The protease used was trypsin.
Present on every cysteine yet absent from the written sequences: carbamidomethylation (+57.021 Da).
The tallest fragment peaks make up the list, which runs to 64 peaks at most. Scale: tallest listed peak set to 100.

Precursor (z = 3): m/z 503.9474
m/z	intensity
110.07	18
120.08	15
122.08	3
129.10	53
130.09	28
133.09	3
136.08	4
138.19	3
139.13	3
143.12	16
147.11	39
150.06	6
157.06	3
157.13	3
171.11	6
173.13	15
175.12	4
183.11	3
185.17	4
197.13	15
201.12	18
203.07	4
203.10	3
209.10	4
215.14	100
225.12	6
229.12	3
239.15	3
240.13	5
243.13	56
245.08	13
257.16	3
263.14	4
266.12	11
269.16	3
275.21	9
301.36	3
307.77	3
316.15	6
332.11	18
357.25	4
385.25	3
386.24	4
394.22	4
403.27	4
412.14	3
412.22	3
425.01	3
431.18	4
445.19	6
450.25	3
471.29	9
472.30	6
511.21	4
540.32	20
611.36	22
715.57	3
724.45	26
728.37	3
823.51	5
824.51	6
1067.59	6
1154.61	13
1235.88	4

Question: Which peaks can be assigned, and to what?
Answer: 147.11 y1 +K, 275.21 y2 +K, 403.27 y3 +Q, 540.32 y4 +H, 611.36 y5 +A, 724.45 y6 +L, 823.51 y7 +V, 1067.59 y9 +DE, 1154.61 y10 +S, 243.13 b2 +IE, 129.10 y1-H2O, 130.09 y1-NH3, 385.25 y3-H2O, 386.24 y3-NH3, 225.12 b2-H2O, 215.14 a2, 173.13 internal LS-CO, 183.11 internal LS-H2O, 201.12 internal LS, 203.07 internal SD, 209.10 internal AH, 229.12 internal EV, 245.08 internal DE, 257.16 internal QK, 266.12 internal HQ, 316.15 internal LSD, 332.11 internal SDE, 394.22 internal HQK, 431.18 internal SDEV, 445.19 internal ELSD, 110.07 imm. H

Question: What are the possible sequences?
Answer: IELSDEVLAHQKK - 0.99

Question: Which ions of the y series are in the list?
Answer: y1, y2, y3, y4, y5, y6, y7, y9 and y10.

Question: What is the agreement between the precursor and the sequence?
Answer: m/z (calc) = 503.9472; error = +0.3 ppm.

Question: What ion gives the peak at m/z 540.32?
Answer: The peak at m/z 540.32 is y4: the last 4 residues (HQKK), charge 1+.